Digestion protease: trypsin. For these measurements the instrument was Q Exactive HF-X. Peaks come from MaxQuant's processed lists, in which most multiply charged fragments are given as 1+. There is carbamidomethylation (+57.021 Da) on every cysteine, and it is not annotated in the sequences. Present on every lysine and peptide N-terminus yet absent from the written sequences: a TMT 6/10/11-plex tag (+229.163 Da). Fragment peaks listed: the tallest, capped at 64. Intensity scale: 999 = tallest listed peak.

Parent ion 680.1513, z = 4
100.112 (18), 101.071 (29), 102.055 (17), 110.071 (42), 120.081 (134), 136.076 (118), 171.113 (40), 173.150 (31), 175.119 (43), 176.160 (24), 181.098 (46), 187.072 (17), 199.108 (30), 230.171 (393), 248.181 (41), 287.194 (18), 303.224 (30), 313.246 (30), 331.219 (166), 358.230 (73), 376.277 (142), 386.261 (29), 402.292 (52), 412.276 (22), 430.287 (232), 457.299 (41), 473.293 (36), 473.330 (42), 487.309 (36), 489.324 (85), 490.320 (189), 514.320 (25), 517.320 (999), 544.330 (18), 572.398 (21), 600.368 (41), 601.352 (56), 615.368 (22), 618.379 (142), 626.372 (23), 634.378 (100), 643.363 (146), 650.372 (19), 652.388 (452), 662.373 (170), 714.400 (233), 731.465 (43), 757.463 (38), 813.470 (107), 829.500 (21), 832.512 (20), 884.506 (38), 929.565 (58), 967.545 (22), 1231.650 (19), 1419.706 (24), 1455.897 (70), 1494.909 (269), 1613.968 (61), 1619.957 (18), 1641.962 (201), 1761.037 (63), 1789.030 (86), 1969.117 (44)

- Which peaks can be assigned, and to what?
  376.277 y1, 490.320 y2, 618.379 y3, 731.465 y4, 832.512 y5, 929.565 y6, 1619.957 y10, 358.230 b1, 457.299 b2, 514.320 b3, 643.363 b4, 714.400 b5, 813.470 b6, 884.506 b7, 1455.897 b10, 1641.962 b12, 1789.030 b13, 473.293 y2-17, 600.368 y3-18, 601.352 y3-17, 967.545 b8-18, 1494.909 b11-18, 1969.117 b15-18, 615.368 a4, 1613.968 a12, 1761.037 a13, 544.330 int. KGE, 572.398 int. TLK, 101.071 Q immonium, 102.055 E immonium, 120.081 F immonium, 230.171 cleaved tag

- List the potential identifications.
  1) QVGEAVATLKGEFPTLQNK	99%

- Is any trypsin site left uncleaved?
  The enzyme failed to cut after K10, giving a count of 1.